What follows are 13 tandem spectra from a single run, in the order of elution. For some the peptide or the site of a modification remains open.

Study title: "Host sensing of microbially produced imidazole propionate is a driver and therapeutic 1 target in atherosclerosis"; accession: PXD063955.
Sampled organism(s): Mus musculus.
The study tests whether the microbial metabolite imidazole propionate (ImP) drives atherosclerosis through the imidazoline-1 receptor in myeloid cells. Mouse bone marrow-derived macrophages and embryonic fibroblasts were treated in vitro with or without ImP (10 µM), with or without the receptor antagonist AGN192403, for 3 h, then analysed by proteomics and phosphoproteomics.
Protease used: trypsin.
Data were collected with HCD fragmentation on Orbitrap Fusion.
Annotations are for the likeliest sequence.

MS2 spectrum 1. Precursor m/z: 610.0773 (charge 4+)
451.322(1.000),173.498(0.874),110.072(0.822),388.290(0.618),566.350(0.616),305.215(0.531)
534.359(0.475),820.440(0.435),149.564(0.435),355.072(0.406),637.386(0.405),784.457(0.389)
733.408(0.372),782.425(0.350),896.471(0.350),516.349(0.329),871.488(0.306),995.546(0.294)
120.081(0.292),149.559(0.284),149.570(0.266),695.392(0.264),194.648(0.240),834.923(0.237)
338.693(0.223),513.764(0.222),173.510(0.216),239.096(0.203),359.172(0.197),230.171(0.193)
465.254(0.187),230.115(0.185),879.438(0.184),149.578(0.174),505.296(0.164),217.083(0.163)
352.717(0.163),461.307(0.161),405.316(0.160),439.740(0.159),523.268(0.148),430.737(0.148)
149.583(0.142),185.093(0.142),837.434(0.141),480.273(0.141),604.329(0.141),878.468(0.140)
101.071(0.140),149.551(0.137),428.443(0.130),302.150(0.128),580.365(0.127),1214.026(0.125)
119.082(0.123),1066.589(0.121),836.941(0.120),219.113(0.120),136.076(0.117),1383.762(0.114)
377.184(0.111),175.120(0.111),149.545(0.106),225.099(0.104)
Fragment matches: 451.322 [y1], 566.350 [y2], 695.392 [y3], 782.425 [y4], 534.359 [b2], 1066.589 [b7], 879.438 [y5-NH3], 516.349 [b2-H2O], 338.693 [b3-H2O(2+)], 878.468 [b5-H2O], 439.740 [b5-H2O(2+)], 405.316 [a1], 359.172 [internal-FTQ-H2O], 377.184 [internal-FTQ], 101.071 [imm. Q], 120.081 [imm. F], 305.215 [whole tag]
Interpretation: K[+304.2071]TC[+57.0215]TTVAFTQVNSEDK[+304.2071]
Estimated probability: 0.75
Next best: [+304.2071]-KTC[+57.0215]TTVAFTQVNSEDK[+304.2071], 0.20
Too few site-determining ions to place the modification firmly.

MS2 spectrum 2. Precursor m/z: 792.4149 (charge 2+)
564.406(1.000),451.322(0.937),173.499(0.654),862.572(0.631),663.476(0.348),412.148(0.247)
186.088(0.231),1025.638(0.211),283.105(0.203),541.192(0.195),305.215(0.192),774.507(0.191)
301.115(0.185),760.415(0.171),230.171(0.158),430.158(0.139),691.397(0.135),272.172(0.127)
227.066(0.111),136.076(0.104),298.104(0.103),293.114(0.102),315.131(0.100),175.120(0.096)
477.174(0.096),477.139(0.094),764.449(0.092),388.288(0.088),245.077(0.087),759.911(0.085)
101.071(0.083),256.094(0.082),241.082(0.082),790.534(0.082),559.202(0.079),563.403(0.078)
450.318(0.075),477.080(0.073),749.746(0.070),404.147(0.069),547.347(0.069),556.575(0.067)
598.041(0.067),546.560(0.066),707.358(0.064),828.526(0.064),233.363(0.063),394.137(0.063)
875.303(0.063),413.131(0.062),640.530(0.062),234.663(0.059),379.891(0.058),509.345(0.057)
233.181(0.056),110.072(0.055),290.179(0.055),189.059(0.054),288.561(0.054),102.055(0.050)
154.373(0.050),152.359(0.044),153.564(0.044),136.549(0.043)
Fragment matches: 451.322 [y1], 564.406 [y2], 663.476 [y3], 862.572 [y5], 1025.638 [y6], 245.077 [b2], 430.158 [b4], 559.202 [b5], 774.507 [y4-NH3], 227.066 [b2-H2O], 412.148 [b4-H2O], 413.131 [b4-NH3], 541.192 [b5-H2O], 102.055 [a1], 186.088 [internal-GQ], 293.114 [internal-EY], 301.115 [internal-DGQ], 315.131 [internal-GQE], 101.071 [imm. Q], 136.076 [imm. Y], 305.215 [whole tag]
Interpretation: EDGQEYAQVIK[+304.2071]
Estimated probability: 0.99
PTMs: a TMTpro tag on K11; Chemical formula: C63[13C]7H111N15[15N]2O24; Theoretical neutral mass: 1582.8163 Da; Precursor error: -0.7 ppm; Explained intensity: 57%

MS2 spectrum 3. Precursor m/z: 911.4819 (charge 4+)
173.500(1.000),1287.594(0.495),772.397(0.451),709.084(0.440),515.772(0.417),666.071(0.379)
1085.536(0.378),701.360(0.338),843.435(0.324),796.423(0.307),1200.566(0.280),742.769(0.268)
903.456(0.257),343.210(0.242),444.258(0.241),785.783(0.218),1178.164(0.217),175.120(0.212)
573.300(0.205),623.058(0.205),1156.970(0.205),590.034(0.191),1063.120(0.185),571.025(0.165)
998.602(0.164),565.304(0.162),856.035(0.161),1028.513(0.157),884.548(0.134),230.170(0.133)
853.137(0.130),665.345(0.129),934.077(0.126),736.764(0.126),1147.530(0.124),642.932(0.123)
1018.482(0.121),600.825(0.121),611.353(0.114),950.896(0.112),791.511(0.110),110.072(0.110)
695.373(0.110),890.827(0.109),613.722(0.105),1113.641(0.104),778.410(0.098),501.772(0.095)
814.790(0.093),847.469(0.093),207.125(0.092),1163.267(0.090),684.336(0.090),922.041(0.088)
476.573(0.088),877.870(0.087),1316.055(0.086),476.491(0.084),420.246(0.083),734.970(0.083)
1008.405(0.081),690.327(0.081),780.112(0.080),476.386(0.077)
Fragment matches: 175.120 [y1], 343.210 [y3], 444.258 [y4], 573.300 [y5], 701.360 [y6], 772.397 [y7], 843.435 [y8], 1028.513 [y10], 1085.536 [y11], 1200.566 [y12], 1287.594 [y13], 420.246 [b1], 642.932 [b3(2+)], 734.970 [b5(2+)], 791.511 [b6(2+)], 856.035 [b7(2+)], 571.025 [b7(3+)], 884.548 [b8(2+)], 590.034 [b8(3+)], 934.077 [b9(2+)], 623.058 [b9(3+)], 998.602 [b10(2+)], 666.071 [b10(3+)], 1063.120 [b11(2+)], 709.084 [b11(3+)], 1113.641 [b12(2+)], 742.769 [b12(3+)], 1178.164 [b13(2+)], 785.783 [b13(3+)], 814.790 [b14(3+)], 853.137 [b15(3+)], 684.336 [y6-NH3]
Interpretation: [+304.2071]-DK[+304.2071]K[+304.2071]PSLEGVEETESN[+0.9840]GGQAAQETPAR at M+1
Estimated probability: 0.90
PTMs: a TMTpro tag on the N-terminus, a TMTpro tag on K2, a TMTpro tag on K3 and deamidation on N15; Chemical formula: C135[13C]21H256N36[15N]6O56; Theoretical neutral mass: 3640.9002 Da; Explained intensity: 58%

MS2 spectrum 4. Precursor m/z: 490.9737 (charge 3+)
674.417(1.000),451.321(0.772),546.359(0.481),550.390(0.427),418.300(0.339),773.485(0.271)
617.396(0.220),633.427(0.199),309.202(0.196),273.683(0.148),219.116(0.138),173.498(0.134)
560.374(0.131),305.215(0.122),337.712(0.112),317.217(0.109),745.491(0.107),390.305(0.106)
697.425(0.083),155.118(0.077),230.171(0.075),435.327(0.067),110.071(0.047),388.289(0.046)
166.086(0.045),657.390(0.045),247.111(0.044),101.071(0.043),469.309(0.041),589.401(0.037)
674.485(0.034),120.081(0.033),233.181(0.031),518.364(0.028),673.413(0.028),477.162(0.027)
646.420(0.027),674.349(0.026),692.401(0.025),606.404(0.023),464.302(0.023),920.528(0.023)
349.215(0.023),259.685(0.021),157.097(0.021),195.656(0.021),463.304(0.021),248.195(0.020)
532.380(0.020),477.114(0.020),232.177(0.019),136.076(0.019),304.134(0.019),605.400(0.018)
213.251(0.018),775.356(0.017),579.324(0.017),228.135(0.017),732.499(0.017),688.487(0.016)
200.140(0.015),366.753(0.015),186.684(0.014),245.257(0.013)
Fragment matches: 451.321 [y1], 550.390 [y2], 697.425 [y3], 349.215 [y3(2+)], 418.300 [b1], 546.359 [b2], 617.396 [b3], 674.417 [b4], 773.485 [b5], 920.528 [b6], 532.380 [y2-H2O], 633.427 [y3-CH4SO], 317.217 [y3-CH4SO(2+)], 732.499 [y4-CH4SO], 657.390 [b4-NH3], 390.305 [a1], 518.364 [a2], 589.401 [a3], 646.420 [a4], 745.491 [a5], 469.309 [precursor-CH4SO(3+)], 157.097 [internal-GV], 219.116 [internal-VM[+15.9949]-CO], 228.135 [internal-AGV], 247.111 [internal-VM[+15.9949]], 304.134 [internal-GVM[+15.9949]], 101.071 [imm. Q], 305.215 [whole tag]
Interpretation: [+304.2071]-LQAGVM[+15.9949]VK[+304.2071] at M+1
Estimated probability: 0.99
PTMs: a TMTpro tag on the N-terminus, oxidation on M6 and a TMTpro tag on K8; Chemical formula: C53[13C]14H118N12[15N]4O17S; Theoretical neutral mass: 1468.8933 Da; Explained intensity: 75%

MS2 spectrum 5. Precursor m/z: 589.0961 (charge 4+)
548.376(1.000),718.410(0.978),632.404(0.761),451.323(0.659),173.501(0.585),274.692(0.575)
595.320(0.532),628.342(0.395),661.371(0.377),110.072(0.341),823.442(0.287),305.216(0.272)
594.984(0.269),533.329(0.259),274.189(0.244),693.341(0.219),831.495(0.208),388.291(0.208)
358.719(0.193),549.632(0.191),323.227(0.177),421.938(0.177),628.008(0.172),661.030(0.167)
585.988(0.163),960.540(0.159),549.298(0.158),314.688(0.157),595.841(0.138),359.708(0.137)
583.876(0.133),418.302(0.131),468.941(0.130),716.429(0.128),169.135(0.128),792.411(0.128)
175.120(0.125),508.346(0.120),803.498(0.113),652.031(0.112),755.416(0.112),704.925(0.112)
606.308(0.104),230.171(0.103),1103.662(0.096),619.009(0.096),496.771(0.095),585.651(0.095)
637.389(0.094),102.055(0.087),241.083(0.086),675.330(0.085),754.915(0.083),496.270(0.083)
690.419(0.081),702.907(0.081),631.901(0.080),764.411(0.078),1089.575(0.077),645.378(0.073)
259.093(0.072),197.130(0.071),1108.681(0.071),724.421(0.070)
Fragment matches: 451.323 [y1], 548.376 [y2], 274.692 [y2(2+)], 583.876 [y5(2+)], 632.404 [y6(2+)], 421.938 [y6(3+)], 418.302 [b1], 533.329 [b2], 718.410 [b4], 831.495 [b5], 960.540 [b6], 1089.575 [b7], 690.419 [a4], 803.498 [a5], 716.429 [internal-EPGK[+304.2071]], 102.055 [imm. E], 305.216 [whole tag]
Interpretation: [+304.2071]-IDQGLEEPGK[+304.2071]EPK[+304.2071] at M+1
Estimated probability: 0.99
PTMs: a TMTpro tag on the N-terminus, a TMTpro tag on K10 and a TMTpro tag on K13; Chemical formula: C86[13C]21H177N19[15N]6O32; Theoretical neutral mass: 2351.3518 Da; Explained intensity: 43%

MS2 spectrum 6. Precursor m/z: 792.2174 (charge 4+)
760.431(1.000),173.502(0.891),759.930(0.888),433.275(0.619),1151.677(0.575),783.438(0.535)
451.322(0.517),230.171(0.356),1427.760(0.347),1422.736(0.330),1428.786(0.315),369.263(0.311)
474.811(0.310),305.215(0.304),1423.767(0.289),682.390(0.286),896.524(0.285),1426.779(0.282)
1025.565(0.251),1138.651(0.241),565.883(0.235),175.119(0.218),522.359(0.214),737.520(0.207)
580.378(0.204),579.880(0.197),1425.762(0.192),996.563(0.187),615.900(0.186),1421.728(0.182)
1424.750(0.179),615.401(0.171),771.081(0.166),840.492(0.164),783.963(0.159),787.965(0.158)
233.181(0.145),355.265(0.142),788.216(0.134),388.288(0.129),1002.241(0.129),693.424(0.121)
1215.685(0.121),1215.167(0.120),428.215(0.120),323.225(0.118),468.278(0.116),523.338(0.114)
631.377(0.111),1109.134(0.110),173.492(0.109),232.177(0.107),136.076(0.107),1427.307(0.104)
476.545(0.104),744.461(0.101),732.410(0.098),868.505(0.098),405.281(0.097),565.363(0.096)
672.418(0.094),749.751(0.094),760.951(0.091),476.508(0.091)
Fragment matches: 451.322 [y1], 1109.134 [y15(2+)], 737.520 [b1], 369.263 [b1(2+)], 474.811 [b3(2+)], 523.338 [b4(2+)], 579.880 [b5(2+)], 615.401 [b6(2+)], 672.418 [b7(2+)], 136.076 [imm. Y], 305.215 [whole tag], 580.378 [b5(2+)+i], 615.900 [b6(2+)+i]
Interpretation: [+304.2071]-K[+304.2071]PNPLANSNTSGYSELK[+304.2071]K[+304.2071] at M+1
Estimated probability: 0.85
Next best: another sequence or form, 0.15
PTMs: a TMTpro tag on the N-terminus, a TMTpro tag on K1, a TMTpro tag on K17 and a TMTpro tag on K18; Chemical formula: C116[13C]28H238N28[15N]8O41; Theoretical neutral mass: 3163.8347 Da; Explained intensity: 19%

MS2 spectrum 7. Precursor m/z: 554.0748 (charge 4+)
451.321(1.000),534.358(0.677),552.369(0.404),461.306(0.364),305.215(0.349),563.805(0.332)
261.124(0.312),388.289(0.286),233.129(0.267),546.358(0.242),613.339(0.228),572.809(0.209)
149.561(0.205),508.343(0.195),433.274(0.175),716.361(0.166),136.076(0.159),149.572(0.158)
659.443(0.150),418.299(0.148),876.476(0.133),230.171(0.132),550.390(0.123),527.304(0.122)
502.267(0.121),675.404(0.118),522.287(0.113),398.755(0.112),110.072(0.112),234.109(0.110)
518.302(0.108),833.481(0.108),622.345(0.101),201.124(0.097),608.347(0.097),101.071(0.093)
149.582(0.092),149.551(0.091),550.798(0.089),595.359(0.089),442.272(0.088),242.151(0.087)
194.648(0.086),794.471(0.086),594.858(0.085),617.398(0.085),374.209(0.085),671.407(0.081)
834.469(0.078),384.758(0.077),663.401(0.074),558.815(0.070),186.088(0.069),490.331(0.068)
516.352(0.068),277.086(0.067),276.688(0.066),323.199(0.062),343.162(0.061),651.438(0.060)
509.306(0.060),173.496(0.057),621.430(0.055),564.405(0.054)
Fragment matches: 451.321 [y1], 552.369 [y2], 276.688 [y2(2+)], 534.358 [b2], 794.471 [b4], 663.401 [y3-NH3], 833.481 [y6-H2O], 834.469 [y6-NH3], 516.352 [b2-H2O], 509.306 [b6-H2O(2+)], 343.162 [internal-QVD], 374.209 [internal-PYI], 502.267 [internal-PYIQ], 716.361 [internal-PYIQVD], 101.071 [imm. Q], 136.076 [imm. Y], 305.215 [whole tag]
Interpretation: TK[+304.2071]PYIQVDIGGGQTK[+304.2071]
Estimated probability: 0.85
Next best: another sequence or form, 0.15
PTMs: a TMTpro tag on K2 and a TMTpro tag on K15; Chemical formula: C87[13C]14H167N21[15N]4O29; Theoretical neutral mass: 2212.2713 Da; Precursor error: -0.5 ppm; Explained intensity: 37%

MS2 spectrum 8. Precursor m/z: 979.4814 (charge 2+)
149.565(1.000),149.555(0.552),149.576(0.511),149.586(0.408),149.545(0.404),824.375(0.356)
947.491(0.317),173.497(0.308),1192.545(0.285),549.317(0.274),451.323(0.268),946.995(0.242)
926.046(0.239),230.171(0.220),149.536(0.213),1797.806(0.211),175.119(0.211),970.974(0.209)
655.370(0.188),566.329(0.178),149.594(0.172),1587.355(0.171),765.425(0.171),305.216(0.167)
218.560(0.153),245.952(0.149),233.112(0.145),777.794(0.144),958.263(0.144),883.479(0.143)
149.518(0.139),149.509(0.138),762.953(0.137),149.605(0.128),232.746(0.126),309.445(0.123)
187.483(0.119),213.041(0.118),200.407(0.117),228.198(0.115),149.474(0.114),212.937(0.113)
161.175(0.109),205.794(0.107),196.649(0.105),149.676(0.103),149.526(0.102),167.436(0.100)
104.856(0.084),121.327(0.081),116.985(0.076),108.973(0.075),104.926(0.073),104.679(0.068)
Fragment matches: 175.119 [y1], 549.317 [y4], 824.375 [y6], 1192.545 [y10], 566.329 [b2], 765.425 [b4], 305.216 [whole tag]
Interpretation: [+304.2071]-FNAQPVGDC[+57.0215]DFNIR at M+1
Estimated probability: 0.80
Next best: another sequence or form, 0.20

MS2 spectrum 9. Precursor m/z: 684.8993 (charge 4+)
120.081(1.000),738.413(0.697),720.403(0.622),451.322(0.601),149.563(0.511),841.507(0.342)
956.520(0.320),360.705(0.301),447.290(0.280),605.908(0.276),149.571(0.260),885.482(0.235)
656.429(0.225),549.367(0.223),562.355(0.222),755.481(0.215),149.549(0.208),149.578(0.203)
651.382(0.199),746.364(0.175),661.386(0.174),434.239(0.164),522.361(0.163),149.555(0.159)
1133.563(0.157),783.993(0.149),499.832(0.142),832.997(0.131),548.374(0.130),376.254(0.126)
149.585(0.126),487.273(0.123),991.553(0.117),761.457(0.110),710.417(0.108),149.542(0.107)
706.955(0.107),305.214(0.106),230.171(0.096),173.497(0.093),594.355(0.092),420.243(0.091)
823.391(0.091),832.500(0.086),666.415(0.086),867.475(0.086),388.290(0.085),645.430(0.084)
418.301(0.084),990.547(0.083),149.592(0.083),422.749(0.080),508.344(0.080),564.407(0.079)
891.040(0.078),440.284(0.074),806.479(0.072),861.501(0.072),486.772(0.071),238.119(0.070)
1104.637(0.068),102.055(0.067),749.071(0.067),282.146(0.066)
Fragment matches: 451.322 [y1], 499.832 [y3(2+)], 549.367 [y4(2+)], 605.908 [y5(2+)], 656.429 [y6(2+)], 706.955 [y7(2+)], 755.481 [y8(2+)], 783.993 [y9(2+)], 841.507 [y10(2+)], 891.040 [y11(2+)], 376.254 [b1], 447.290 [b2], 594.355 [b3], 651.382 [b4], 738.413 [b5], 885.482 [b6], 956.520 [b7], 832.500 [y10-H2O(2+)], 832.997 [y10-NH3(2+)], 720.403 [b5-H2O], 867.475 [b6-H2O], 710.417 [a5], 120.081 [imm. F], 305.214 [whole tag]
Interpretation: [+304.2071]-AAFGSFAVN[+0.9840]GPTTLVDK[+304.2071]K[+304.2071]
Estimated probability: 0.90
PTMs: a TMTpro tag on the N-terminus, deamidation on N9, a TMTpro tag on K17 and a TMTpro tag on K18; Chemical formula: C107[13C]21H205N23[15N]6O35; Theoretical neutral mass: 2735.5680 Da; Precursor error: +0.1 ppm; Explained intensity: 56%

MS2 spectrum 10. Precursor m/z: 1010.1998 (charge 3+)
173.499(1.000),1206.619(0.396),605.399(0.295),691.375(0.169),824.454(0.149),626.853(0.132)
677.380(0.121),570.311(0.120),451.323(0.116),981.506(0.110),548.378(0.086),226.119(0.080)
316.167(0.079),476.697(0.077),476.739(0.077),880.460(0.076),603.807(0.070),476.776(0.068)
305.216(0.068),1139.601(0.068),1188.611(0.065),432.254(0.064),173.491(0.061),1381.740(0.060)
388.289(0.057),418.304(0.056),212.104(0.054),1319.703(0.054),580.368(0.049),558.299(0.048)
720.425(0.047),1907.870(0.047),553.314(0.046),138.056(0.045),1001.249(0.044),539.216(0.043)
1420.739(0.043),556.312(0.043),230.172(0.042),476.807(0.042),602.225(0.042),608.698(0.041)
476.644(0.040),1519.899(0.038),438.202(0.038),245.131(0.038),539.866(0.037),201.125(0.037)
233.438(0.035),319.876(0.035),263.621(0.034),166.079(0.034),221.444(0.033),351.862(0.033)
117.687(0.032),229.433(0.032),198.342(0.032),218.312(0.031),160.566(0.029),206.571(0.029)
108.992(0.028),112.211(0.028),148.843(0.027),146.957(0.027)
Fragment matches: 451.323 [y1], 548.378 [y2], 605.399 [y3], 720.425 [y4], 880.460 [y5], 981.506 [y6], 1206.619 [y8], 603.807 [y8(2+)], 1319.703 [y9], 1420.739 [y10], 677.380 [b3], 824.454 [b4], 1139.601 [b7], 570.311 [b7(2+)], 626.853 [b8(2+)], 1381.740 [b9], 691.375 [b9(2+)], 1188.611 [y8-H2O], 226.119 [internal-PQ], 245.131 [internal-FP], 316.167 [internal-PFA], 558.299 [internal-PFALE], 602.225 [internal-PQTC[+57.0215]D], 305.216 [whole tag]
Interpretation: K[+304.2071]DEFPFALEVQTLPQTC[+57.0215]DGPK[+304.2071]
Estimated probability: 0.80
Next best: [+304.2071]-KDEFPFALEVQTLPQTC[+57.0215]DGPK[+304.2071], 0.20
Too few site-determining ions to place the modification firmly.

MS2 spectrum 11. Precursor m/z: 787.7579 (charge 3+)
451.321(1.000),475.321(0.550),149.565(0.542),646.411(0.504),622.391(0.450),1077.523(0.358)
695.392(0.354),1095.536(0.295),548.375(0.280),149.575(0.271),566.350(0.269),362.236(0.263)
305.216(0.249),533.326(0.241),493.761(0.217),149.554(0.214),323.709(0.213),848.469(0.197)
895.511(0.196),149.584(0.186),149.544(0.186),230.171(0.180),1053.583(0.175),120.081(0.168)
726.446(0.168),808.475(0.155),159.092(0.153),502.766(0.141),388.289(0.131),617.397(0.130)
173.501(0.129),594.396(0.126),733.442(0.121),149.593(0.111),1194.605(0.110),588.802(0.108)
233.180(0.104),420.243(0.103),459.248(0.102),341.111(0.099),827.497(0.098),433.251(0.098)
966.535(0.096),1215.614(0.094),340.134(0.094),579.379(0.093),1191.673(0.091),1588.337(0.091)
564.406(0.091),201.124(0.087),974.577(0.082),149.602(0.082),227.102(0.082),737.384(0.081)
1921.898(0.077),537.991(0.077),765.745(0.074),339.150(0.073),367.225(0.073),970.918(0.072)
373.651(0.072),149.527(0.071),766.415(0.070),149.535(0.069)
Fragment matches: 451.321 [y1], 566.350 [y2], 695.392 [y3], 808.475 [y4], 895.511 [y5], 966.535 [y6], 1053.583 [y7], 420.243 [b1], 533.326 [b2], 646.411 [b3], 733.442 [b4], 848.469 [b5], 1095.536 [b7], 1194.605 [b8], 1077.523 [b7-H2O], 305.216 [whole tag]
Interpretation: [+304.2071]-DLLSDC[+57.0215]SVISASLEDK[+304.2071] at M+1
Estimated probability: 0.99
PTMs: a TMTpro tag on the N-terminus, carbamidomethylation on C6 and a TMTpro tag on K16; Chemical formula: C88[13C]14H172N20[15N]4O36S; Theoretical neutral mass: 2359.2438 Da; Explained intensity: 38%

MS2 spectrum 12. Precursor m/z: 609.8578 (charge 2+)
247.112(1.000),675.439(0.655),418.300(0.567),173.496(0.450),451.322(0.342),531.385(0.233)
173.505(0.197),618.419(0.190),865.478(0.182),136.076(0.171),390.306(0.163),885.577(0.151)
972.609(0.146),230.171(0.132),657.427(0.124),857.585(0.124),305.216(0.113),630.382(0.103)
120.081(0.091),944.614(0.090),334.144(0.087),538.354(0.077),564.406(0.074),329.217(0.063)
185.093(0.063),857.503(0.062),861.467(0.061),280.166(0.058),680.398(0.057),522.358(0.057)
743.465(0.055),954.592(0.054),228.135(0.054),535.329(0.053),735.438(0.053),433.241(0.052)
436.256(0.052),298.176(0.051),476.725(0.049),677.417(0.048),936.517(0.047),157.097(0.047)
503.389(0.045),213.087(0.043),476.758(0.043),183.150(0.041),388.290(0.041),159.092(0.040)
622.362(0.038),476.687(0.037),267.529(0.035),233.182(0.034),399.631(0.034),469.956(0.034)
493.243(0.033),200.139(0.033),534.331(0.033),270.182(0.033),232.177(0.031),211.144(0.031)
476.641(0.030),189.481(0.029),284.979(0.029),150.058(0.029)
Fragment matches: 150.058 [y1], 247.112 [y2], 334.144 [y3], 418.300 [b1], 531.385 [b2], 618.419 [b3], 675.439 [b4], 885.577 [b6], 972.609 [b7], 657.427 [b4-H2O], 954.592 [b7-H2O], 390.306 [a1], 503.389 [a2], 857.585 [a6], 944.614 [a7], 157.097 [internal-SP-CO], 183.150 [internal-PL-CO], 185.093 [internal-SP], 211.144 [internal-PL], 280.166 [internal-PLS-H2O], 298.176 [internal-PLS], 305.216 [whole tag]
Interpretation: [+304.2071]-LISGPLSPM
Estimated probability: 0.99
PTMs: a TMTpro tag on the N-terminus; Chemical formula: C49[13C]7H96N10[15N]2O15S; Theoretical neutral mass: 1217.7014 Da; Precursor error: -0.3 ppm; Explained intensity: 56%

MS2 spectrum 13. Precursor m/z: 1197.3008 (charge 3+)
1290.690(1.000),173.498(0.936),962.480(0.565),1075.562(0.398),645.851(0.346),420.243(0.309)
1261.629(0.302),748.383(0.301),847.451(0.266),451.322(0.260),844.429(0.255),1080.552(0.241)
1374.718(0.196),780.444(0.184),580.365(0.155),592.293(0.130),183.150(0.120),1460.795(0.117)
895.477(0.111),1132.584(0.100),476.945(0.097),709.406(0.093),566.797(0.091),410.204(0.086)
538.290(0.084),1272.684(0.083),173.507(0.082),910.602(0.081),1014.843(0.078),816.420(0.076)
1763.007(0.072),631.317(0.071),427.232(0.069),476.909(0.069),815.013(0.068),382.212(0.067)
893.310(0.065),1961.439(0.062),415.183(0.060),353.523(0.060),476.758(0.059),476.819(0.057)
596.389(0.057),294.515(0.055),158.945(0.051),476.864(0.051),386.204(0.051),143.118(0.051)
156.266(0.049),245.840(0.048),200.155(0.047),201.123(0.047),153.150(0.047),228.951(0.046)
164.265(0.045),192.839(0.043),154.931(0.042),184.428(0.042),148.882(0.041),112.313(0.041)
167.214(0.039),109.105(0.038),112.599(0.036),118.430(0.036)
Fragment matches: 451.322 [y1], 580.365 [y2], 709.406 [y3], 780.444 [y4], 895.477 [y5], 1080.552 [y7], 1290.690 [y9], 645.851 [y9(2+)], 1460.795 [y11], 420.243 [b1], 592.293 [b3], 748.383 [b5], 847.451 [b6], 962.480 [b7], 1075.562 [b8], 1132.584 [b9], 1261.629 [b10], 1374.718 [b11], 382.212 [y4-NH3(2+)], 1272.684 [y9-H2O], 201.123 [internal-SL], 386.204 [internal-GLQS], 415.183 [internal-DIGE], 427.232 [internal-LQQG]
Interpretation: [+304.2071]-N[+0.9840]GDGVVDIGELQQGLQSLGIPLGQDAEEK[+304.2071] at M+1
Estimated probability: 0.90
PTMs: a TMTpro tag on the N-terminus, deamidation on N1 and a TMTpro tag on K29; Chemical formula: C142[13C]14H256N36[15N]4O55; Theoretical neutral mass: 3587.8816 Da; Explained intensity: 61%